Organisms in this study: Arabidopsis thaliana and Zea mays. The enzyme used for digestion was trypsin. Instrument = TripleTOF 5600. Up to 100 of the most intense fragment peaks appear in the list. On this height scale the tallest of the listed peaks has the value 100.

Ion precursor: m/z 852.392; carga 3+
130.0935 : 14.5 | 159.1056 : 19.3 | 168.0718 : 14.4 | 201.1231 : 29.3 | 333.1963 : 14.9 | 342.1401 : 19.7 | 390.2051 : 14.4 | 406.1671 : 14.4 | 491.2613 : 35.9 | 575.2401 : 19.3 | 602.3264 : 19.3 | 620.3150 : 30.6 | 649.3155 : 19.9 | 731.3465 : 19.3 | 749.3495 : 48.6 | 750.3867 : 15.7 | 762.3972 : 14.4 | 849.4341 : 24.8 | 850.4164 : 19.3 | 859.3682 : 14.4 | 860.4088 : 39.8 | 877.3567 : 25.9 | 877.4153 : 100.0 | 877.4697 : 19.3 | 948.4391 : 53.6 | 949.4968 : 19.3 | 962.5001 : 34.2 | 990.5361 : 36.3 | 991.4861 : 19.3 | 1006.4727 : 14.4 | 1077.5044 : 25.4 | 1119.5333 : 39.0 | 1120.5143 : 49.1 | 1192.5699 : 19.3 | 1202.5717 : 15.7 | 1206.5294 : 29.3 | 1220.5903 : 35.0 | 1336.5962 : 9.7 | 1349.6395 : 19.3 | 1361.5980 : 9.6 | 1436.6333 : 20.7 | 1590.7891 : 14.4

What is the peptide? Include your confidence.
DISRYNQLETEEEAQEETGWK
How sure: confident, 99%

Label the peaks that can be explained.
201.1231	a2
333.1963	y2
390.2051	y3
406.1671	internal YNQ
491.2613	y4
620.3150	y5
731.3465	b6-H2O
749.3495	b6
849.4341	a7
859.3682	y7-H2O
860.4088	b7-NH3
877.4153	b7
948.4391	y8
962.5001	a8
990.5361	b8
1077.5044	y9
1119.5333	b9
1120.5143	y18++
1202.5717	b10-H2O
1206.5294	y10
1220.5903	b10
1349.6395	b11
1436.6333	y12

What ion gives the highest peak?
m/z 877.4153 is identified as b7, representing the first 7 residues (DISRYNQ), charge 1+.

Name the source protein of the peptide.
Transmembrane 9 superfamily member (Zm00014a_011452, A0A8J8Y610, Zea mays), residues 305 to 325; the same sequence is also encoded elsewhere (other genes: 5).

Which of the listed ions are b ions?
b6, b7, b8, b9, b10 and b11.